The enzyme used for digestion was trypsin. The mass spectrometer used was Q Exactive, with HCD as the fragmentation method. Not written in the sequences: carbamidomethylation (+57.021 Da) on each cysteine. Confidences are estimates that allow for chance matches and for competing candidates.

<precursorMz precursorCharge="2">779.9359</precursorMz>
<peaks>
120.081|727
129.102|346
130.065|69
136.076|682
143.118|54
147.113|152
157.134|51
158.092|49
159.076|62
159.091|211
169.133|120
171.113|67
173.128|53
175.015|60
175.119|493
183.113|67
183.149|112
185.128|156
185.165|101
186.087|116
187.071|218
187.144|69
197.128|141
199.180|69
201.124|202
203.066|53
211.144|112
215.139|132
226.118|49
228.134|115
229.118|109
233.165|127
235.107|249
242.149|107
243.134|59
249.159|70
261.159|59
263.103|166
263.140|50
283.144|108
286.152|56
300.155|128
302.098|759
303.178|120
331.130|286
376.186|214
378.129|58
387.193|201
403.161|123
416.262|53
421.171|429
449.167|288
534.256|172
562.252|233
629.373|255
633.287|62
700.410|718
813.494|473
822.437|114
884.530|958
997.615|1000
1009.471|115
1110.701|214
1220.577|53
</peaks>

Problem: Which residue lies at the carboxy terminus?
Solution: Arginine, written R.

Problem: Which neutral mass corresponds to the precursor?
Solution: Computed: 1557.857 Da. Method: (m/z − 1.00728) × 2.

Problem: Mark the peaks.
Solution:
997.615 y9
884.530 y8
302.098 b3
120.081 imm. F
700.410 y6
175.119 y1
813.494 y7
421.171 a4
449.167 b4
629.373 y5
235.107 internal DF-CO
562.252 b5
187.071 b2
1110.701 y10
376.186 internal DFI
534.256 a5
263.103 internal DF
185.128 internal IA
233.165 internal FI-CO
303.178 y2
186.087 internal AN
242.149 internal IQ
159.076 a2
261.159 internal FI
378.129 internal DDF
286.152 y2-NH3
416.262 y3
157.134 internal IA-CO
158.092 y1-NH3

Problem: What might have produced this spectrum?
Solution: ADDFIIAIANVIQR (99%)